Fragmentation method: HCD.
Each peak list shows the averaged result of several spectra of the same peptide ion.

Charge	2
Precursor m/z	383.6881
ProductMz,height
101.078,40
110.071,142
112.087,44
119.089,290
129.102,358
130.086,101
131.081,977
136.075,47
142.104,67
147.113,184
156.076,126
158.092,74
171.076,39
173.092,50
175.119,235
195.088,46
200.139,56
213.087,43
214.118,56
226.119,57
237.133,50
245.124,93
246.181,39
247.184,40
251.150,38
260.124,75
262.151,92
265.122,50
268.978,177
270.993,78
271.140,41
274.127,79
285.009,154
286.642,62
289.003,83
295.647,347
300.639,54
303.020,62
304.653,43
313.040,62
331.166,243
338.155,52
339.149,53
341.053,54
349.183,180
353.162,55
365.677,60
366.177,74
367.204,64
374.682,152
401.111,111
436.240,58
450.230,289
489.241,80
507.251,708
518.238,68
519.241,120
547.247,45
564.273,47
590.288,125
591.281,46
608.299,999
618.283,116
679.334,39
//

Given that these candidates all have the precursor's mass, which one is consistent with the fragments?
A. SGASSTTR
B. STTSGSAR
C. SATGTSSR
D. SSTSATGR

The answer is C. The counts of b and y ions that match are 2 for A, 2 for B, 9 for C and 2 for D.

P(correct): 0.99
Annotated peaks: 112.09 = imm. R-NH3, 131.08 = a2, 158.09 = y1-NH3, 173.09 = AT internal, 175.12 = y1, 245.12 = y2-NH3, 260.12 = b3, 262.15 = y2, 295.65 = y6-H2O(2+), 304.65 = y6(2+), 331.17 = y3-H2O, 349.18 = y3, 374.68 = prec-H2O(2+), 450.23 = y4, 489.24 = y5-H2O, 507.25 = y5, 590.29 = y6-H2O, 591.28 = y6-H2O isotope, 608.30 = y6, 679.33 = y7